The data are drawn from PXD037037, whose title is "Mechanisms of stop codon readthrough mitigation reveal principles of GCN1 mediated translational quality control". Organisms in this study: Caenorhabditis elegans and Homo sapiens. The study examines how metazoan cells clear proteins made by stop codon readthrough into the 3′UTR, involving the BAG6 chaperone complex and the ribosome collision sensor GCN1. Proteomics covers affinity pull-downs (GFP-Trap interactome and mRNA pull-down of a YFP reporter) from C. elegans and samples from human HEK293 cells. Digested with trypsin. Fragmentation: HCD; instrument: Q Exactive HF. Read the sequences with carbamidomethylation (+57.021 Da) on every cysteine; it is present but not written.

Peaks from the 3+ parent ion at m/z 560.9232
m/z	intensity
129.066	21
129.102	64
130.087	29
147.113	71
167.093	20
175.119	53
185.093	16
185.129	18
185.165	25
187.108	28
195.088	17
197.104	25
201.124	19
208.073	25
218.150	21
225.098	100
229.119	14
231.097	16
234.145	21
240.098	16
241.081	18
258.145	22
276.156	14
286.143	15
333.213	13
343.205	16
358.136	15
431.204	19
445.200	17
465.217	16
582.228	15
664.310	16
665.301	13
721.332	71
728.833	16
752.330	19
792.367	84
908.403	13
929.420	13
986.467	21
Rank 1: SHNQDLGHAGSCLQ(deam)R
Assignment confidence: 95%
Formula: C66H105N25O25S
Calculated mass: 1679.7434 Da
Matched intensity: 53%
Cleavages seen: 7 of 14
Precursor neutral mass: 1679.748 Da
Assignments: y1 = 175.12 | y5 = 664.31 | y6 = 721.33 | y7 = 792.37 | y8 = 929.42 | y8 2+ = 465.22 | y13 2+ = 728.83 | b2 = 225.10 | b5 = 582.23 | b7 = 752.33 | b8 2+ = 445.20 | a2 = 197.10 | int. AG = 129.07 | int. GH-CO = 167.09 | int. GH = 195.09 | int. DL-CO = 201.12 | int. DL = 229.12 | int. DLG = 286.14 | int. NQD = 358.14